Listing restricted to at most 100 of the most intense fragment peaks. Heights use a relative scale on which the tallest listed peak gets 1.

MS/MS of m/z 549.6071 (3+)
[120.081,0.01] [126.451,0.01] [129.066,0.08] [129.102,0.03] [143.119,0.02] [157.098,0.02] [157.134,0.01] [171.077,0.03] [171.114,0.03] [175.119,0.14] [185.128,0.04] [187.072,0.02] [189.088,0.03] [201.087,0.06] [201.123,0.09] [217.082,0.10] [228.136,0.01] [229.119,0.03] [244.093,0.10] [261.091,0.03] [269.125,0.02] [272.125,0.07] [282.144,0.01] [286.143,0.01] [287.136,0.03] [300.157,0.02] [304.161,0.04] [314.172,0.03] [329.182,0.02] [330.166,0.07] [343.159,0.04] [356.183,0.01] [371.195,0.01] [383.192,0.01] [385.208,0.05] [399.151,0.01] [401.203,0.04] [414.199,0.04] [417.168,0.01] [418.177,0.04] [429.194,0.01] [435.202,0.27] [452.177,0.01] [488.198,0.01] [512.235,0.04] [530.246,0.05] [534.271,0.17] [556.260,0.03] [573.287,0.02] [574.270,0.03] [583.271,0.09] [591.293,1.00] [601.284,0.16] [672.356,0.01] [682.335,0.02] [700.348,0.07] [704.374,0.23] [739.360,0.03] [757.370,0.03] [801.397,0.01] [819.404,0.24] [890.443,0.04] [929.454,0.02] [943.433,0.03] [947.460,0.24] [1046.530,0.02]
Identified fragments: y1 at 175.119, y2 at 304.161, y3 at 435.202, y4 at 534.271, y5 at 591.293, y6 at 704.374, y7 at 819.404, y8 at 890.443, y9 at 947.460, y10 at 1046.530, b2 at 217.082, b3 at 330.166, b4 at 401.203, b5 at 530.246, b6 at 601.284, b7 at 700.348, b8 at 757.370, b10 at 943.433, y2-NH3 at 287.136, y3-NH3 at 418.177, y5-H2O at 573.287, y5-NH3 at 574.270, y7-H2O at 801.397, y9-H2O at 929.454, b4-H2O at 383.192, b5-H2O at 512.235, b6-H2O at 583.271, b7-H2O at 682.335, b8-H2O at 739.360, a2 at 189.088, a7 at 672.356, internal GA at 129.066, internal VG-CO at 129.102, internal AV-CO at 143.119, internal VG at 157.098, internal LA-CO at 157.134, internal AV at 171.114, internal LA at 185.128, internal AD at 187.072, internal AE at 201.087, internal DL-CO at 201.123, internal AVG at 228.136, internal DL at 229.119, internal GAD at 244.093, internal ME at 261.091, internal AEA at 272.125, internal DLA at 300.157, internal LAE at 314.172, internal VGAD at 343.159, internal AEAV at 371.195, internal LAEA at 385.208
Sequence: TDLAEAVGADLGVMER, very high
Elemental formula: C68H115N19O26S; Error: +0.8 ppm; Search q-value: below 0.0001; Source protein: CobW/HypB/UreG nucleotide-binding domain-containing protein (SMACR_06217, A0A8S8ZUL7); Location: 207-222; Taxon: Sordaria macrospora; Residues the ladder does not order: T1-D2

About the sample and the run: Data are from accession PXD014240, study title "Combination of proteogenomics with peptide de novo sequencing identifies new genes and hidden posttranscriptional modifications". organism=Sordaria macrospora. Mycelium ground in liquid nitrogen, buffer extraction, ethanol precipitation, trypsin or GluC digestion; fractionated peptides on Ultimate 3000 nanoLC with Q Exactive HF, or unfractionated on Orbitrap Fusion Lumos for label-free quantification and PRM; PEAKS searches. Sample conditions: strain: R19027 (wild type); genotype: wild type; genome: PRJNA391581; material: mycelium; time: 7 days; medium: BMM liquid medium; method: trypsin digestion, pH 8. Cleaved with trypsin.